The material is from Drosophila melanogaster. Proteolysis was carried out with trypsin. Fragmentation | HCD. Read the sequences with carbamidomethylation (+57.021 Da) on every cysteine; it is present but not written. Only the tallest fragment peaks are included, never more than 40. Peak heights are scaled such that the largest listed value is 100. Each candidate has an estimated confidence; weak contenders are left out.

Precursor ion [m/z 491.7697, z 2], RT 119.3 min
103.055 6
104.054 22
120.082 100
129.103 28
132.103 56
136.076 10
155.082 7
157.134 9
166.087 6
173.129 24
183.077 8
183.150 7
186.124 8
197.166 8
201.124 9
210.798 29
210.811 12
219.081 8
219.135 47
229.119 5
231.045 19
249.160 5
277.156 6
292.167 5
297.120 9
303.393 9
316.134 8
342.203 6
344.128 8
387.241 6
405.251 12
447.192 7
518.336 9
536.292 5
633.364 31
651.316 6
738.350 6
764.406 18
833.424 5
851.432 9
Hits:
1) KYILDMSI: 99%
Modifications: none; Calculated monoisotopic mass: 981.5205 Da; Precursor error: +4.4 ppm; Intensity explained: 46%; Protein's organism: Drosophila melanogaster; Order not fixed by the main ion series: K1-Y2
Fragment matches:
y1: 132.103
y2: 219.135
b2: 292.167
b3: 405.251
b4: 518.336
b5: 633.364
b6: 764.406
b7: 851.432
y2-H2O: 201.124
y4-H2O: 447.192
b3-H2O: 387.241
b7-H2O: 833.424
internal MS: 219.081
internal LD: 229.119
internal YI-CO: 249.160
internal YI: 277.156
internal ILD: 342.203
Imm-M: 104.054
Imm-Y: 136.076